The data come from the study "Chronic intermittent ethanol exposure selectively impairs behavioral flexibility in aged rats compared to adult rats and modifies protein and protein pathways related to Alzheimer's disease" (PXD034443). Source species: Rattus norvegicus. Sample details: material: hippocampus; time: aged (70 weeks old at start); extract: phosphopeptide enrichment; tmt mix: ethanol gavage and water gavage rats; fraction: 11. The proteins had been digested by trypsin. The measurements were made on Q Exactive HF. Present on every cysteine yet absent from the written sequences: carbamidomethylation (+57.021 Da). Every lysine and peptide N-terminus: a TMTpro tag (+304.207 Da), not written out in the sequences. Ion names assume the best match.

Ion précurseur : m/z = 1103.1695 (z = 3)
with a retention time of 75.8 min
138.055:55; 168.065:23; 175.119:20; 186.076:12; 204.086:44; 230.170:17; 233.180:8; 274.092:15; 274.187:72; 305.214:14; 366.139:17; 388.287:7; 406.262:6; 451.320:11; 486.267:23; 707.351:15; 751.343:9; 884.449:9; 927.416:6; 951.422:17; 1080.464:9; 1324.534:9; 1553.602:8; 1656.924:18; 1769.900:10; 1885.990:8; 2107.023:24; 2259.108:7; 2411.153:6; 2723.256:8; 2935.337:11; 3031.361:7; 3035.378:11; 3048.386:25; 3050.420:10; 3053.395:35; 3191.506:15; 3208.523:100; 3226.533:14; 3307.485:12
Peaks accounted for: 175.119: y1, 274.187: y2, 486.267: y4, 406.262: b1, 707.351: b4, 951.422: b6, 1080.464: b7, 1324.534: b9, 1553.602: b11, 927.416: y8-H3PO4, 1656.924: y12-H3PO4, 1885.990: y14-H3PO4, 2259.108: y17-H3PO4, 3307.485: precursor, 305.214: whole tag
Sequence: TGEDEDEEDNDALLKENES[Phospho]PDVR
Confidence in the match: fairly confident
Modified residues: phosphorylation on S19; Formula: C120[13C]14H214N31[15N]4O59P; Calculated monoisotopic mass: 3306.4910 Da; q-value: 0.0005; Protein match: THO complex subunit 1 (Thoc1, P59924); Location: 220-242; Organism: Rattus norvegicus; Measured neutral mass: 3306.487 Da; Order not shown by the fragments: G2-D4, E5-D6, E8-D9, N10-D11, A12-S19, P20-D21